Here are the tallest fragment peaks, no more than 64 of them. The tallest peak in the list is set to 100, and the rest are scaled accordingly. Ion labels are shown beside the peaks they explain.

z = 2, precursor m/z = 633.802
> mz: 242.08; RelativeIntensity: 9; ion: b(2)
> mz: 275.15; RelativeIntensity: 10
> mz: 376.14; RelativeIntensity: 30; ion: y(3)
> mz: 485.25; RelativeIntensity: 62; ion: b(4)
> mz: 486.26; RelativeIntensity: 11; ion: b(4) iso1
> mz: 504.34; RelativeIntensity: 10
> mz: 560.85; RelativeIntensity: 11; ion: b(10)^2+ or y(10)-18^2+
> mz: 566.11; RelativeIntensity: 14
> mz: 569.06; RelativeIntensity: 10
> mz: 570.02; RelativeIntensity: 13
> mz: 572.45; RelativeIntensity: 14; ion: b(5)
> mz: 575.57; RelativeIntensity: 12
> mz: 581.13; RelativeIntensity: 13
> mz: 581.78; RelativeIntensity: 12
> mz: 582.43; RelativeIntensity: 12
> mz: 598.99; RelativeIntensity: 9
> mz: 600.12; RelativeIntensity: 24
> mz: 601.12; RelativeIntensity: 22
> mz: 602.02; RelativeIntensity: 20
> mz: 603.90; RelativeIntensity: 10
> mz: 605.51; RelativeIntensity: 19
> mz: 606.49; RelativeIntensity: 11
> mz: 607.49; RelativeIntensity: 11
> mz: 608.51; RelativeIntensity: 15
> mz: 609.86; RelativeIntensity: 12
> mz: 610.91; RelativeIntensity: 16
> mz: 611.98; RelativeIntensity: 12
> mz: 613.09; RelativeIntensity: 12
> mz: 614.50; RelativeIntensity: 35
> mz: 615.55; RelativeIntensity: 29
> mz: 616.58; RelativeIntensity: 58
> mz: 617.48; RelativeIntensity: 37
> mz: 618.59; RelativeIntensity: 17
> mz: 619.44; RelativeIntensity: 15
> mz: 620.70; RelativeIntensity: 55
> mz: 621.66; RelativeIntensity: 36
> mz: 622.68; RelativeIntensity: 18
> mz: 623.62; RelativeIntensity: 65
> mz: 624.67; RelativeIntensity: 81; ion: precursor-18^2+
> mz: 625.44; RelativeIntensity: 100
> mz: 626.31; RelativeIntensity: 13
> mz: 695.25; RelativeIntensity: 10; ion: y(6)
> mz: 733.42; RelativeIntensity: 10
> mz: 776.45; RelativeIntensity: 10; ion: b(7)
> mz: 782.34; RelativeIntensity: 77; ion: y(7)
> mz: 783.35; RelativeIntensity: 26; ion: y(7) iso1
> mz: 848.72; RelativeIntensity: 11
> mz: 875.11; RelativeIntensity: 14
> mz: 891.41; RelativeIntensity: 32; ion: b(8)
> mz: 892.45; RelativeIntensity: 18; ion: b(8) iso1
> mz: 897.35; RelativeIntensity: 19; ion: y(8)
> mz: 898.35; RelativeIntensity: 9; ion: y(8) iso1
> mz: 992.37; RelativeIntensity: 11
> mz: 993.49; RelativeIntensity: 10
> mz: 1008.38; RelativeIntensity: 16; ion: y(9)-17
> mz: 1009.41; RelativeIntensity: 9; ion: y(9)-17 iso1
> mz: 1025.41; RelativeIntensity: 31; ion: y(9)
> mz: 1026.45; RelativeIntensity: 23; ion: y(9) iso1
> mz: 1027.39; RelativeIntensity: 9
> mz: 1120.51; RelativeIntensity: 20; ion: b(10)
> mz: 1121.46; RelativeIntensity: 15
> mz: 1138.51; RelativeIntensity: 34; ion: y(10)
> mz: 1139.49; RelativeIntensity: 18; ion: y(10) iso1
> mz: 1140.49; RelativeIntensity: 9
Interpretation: KLQDSGFDNDK 99%
Modifications: none
Calculated mass: 1265.5888 Da
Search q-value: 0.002
Protein: Glucosaminidase domain-containing protein (lytG, R4Z8D7)
Species: Streptococcus agalactiae
Specificity: one end was not made by the enzyme
Stretches of unproven order: G6-F7, N9-D10

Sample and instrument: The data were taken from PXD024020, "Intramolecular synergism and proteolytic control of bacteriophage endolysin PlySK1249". Species in the dataset: Streptococcus agalactiae FSL S3-026 and Streptococcus dysgalactiae subsp. equisimilis SK1249. Digestion was done with trypsin. MS2 resolution: low (0.5 m/z tolerance).